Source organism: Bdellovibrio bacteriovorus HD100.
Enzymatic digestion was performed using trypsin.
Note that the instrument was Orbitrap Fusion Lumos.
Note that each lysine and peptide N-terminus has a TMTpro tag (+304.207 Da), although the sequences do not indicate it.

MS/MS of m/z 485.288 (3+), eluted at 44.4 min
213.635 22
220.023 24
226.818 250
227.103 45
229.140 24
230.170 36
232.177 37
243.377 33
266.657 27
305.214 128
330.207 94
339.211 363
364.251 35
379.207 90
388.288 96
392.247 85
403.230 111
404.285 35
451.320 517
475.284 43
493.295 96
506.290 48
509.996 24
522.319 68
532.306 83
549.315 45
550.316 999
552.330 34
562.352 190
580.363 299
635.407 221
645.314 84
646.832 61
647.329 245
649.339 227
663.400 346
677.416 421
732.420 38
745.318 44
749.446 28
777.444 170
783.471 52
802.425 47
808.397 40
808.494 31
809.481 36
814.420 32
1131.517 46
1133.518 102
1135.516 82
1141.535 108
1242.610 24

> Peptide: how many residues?
Residues: 8.

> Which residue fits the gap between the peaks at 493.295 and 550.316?
Peak-to-peak difference 57.021; matches glycine (G), residue mass 57.021.

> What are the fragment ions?
451.320 = y1, 580.363 = y2, 677.416 = y3, 339.211 = y3(2+), 392.247 = b1, 493.295 = b2, 550.316 = b3, 663.400 = b4, 777.444 = b5, 562.352 = y2-H2O, 330.207 = y3-H2O(2+), 475.284 = b2-H2O, 532.306 = b3-H2O, 364.251 = a1, 522.319 = a3, 635.407 = a4, 749.446 = a5, 227.103 = PE internal, 305.214 = intact tag

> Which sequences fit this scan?
STGINPEK, probability 99%

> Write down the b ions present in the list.
b1, b2, b3, b4 and b5.